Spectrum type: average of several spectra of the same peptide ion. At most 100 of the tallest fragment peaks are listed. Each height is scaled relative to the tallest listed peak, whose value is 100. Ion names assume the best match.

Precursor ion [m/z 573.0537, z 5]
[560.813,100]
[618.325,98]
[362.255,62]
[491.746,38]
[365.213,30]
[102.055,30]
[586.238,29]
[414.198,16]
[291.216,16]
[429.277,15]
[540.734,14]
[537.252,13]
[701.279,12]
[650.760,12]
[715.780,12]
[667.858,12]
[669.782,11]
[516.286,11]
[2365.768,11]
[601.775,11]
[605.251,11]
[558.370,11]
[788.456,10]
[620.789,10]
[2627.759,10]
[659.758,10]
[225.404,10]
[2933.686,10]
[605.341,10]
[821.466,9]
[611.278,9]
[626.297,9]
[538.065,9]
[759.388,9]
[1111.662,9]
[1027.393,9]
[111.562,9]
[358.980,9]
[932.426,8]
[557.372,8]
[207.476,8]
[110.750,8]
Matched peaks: 291.216 (y1) | 362.255 (y2) | 605.341 (y5) | 560.813 (y9^2) | 618.325 (y10^2) | 667.858 (y11^2) | 414.198 (b5^2) | 557.372 (b3-H3PO4) | 365.213 (b5-H3PO4^2) | 586.238 (b8-H3PO4^2) | 650.760 (b9-H3PO4^2) | 1027.393 (b14-NH3^2) | 516.286 (internal DGK[iTRAQ4plex]A) | 102.055 (E immonium)
Suggested sequence: [iTRAQ4plex]-K[iTRAQ4plex]GT[Phospho]GDC[Carbamidomethyl]S[Phospho]DEEVDGK[iTRAQ4plex]ADGADAK[iTRAQ4plex]
Estimated confidence: 0.99
Elemental formula: C98[13C]12H183N29[15N]4O49P2S; Theoretical neutral mass: 2860.2322 Da; Intensity explained: 58%; Stretches of unproven order: K1-D5, C6-E10, G13-D16, G17-D19

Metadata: The biological material was derived from Mus musculus. Fragmentation type: HCD.